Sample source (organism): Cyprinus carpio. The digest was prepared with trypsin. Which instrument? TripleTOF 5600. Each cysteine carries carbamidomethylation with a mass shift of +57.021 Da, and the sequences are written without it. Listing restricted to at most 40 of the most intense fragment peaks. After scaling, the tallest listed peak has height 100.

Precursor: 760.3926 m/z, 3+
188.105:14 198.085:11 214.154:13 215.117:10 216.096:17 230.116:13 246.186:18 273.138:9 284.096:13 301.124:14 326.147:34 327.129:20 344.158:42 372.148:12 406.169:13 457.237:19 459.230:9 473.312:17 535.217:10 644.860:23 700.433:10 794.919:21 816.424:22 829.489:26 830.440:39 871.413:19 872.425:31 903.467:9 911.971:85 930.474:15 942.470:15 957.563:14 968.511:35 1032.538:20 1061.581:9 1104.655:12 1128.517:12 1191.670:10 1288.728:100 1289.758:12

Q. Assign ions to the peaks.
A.
m/z 1288.728: y11
m/z 911.971: y16^2+
m/z 344.158: b3
m/z 830.440: y15^2+
m/z 968.511: y17^2+
m/z 326.147: b3-H2O
m/z 829.489: y7
m/z 644.860: y11^2+
m/z 794.919: y14^2+
m/z 1032.538: y18^2+
m/z 327.129: b3-NH3
m/z 457.237: b4
m/z 246.186: y2
m/z 216.096: b2
m/z 473.312: y4
m/z 188.105: a2
m/z 957.563: y8
m/z 406.169: internal YAGN
m/z 1104.655: y9
m/z 372.148: internal AGNE
m/z 198.085: b2-H2O
m/z 700.433: y6
m/z 1191.670: y10
m/z 903.467: y16-NH3^2+

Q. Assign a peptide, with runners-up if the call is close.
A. NTQIYAGNEPSFKENINIVK
Chance of being right: 99%